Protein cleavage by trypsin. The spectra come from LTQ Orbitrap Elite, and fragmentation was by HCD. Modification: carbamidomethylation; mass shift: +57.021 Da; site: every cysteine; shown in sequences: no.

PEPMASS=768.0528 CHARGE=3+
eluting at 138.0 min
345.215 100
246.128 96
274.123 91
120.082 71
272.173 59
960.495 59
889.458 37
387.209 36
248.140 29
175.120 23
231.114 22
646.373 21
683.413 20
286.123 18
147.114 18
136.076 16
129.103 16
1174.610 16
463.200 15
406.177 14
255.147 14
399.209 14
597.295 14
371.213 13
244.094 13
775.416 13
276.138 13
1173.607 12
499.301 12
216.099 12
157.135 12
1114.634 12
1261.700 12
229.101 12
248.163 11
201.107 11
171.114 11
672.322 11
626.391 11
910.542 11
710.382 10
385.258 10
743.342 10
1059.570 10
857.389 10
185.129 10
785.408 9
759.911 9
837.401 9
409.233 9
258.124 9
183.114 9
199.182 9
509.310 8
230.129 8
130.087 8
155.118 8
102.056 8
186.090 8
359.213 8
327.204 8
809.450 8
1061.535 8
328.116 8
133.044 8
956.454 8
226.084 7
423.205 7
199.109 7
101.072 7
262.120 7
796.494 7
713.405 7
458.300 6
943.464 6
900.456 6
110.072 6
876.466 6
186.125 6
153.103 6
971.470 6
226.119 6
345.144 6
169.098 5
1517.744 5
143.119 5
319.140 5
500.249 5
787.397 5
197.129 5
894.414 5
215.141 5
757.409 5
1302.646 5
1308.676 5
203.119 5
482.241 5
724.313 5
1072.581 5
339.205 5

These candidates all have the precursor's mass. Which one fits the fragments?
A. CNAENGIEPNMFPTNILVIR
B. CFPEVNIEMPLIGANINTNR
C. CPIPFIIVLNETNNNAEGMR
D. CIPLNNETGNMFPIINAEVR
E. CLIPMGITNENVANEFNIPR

E: CLIPMGITNENVANEFNIPR.

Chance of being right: 0.99
Ion assignments: 246.128 a2+ | 274.123 b2+ | 120.082 Imm-F | 272.173 y2+ | 960.495 y8+ | 889.458 y7+ | 387.209 b3+ | 175.120 y1+ | 646.373 y5+ | 286.123 int. PMG | 1174.610 y10+ iso1 | 255.147 y2-NH3+ | 399.209 int. IPMG | 597.295 b5-H2O+ | 244.094 int. NE | 775.416 y6+ | 1173.607 y10+ | 499.301 y4+ | 216.099 int. TN | 229.101 int. PM | 201.107 int. PM-CO | 171.114 int. GI | 672.322 b6+ | 385.258 y3+ | 1059.570 y9+ | 785.408 b7+ | 102.056 Imm-E | 186.090 int. AN | 359.213 a3+ | 133.044 a1+ | 226.084 int. NE-H2O | 262.120 int. FN | 943.464 y8-NH3+ | 345.144 int. TNE | 1517.744 y13+ | 143.119 int. GI-CO | 197.129 int. IT-H2O | 215.141 int. IT | 757.409 y6-H2O+ | 1302.646 y11+
Probably mixed in: QFFGFNLGPAIPTK, 2+, precursor 768.92. Ions: 147.114 y1+ | 248.163 y2+ | 276.138 b2+ | 345.215 y3+ | 423.205 b3+ | 458.300 y4+ | 626.391 y6+ | 683.413 y7+ | 796.494 y8+ | 910.542 y9+ | 1114.634 y11+ | 1261.700 y12+